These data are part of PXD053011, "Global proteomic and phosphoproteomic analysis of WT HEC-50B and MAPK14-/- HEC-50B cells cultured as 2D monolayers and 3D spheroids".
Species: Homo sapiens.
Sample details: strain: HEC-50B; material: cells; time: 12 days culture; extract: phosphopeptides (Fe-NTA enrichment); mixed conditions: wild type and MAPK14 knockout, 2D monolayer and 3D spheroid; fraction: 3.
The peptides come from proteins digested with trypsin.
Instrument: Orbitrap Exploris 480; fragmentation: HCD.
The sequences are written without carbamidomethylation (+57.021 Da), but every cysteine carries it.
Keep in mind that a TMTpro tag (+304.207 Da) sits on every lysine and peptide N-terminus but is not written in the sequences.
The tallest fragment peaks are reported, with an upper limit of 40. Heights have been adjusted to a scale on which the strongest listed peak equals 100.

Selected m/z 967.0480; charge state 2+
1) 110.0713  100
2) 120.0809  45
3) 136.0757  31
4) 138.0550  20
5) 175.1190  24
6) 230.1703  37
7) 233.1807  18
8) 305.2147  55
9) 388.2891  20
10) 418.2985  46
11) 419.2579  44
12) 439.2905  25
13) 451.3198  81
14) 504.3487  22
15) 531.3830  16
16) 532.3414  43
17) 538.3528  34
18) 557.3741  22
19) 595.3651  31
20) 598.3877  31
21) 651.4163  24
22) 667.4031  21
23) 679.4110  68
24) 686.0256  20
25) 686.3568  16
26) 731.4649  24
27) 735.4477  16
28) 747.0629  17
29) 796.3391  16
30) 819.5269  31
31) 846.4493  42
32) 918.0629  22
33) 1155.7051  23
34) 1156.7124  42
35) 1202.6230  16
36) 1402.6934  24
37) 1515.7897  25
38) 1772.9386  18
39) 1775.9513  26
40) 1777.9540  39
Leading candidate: LIAELWDS[+79.9663]GIK (0.90)
Modifications: phosphorylation on S8 | Elemental formula: C74[13C]14H144N15[15N]4O26P | Precursor mass error: +10.1 ppm | Intensity explained: 22% | Backbone bonds with an ion: 4 of 10 | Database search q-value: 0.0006 | Protein match: Histidine--tRNA ligase, mitochondrial (HARS2, P49590) | Species: Homo sapiens | Stretches of unproven order: A3-E4, L5-I10
Peak annotations: intact tag (305.2147), b1 (418.2985), y1 (451.3198), b2 (531.3830), b4 (731.4649), y7 (1202.6230), y9 (1402.6934), y10 (1515.7897)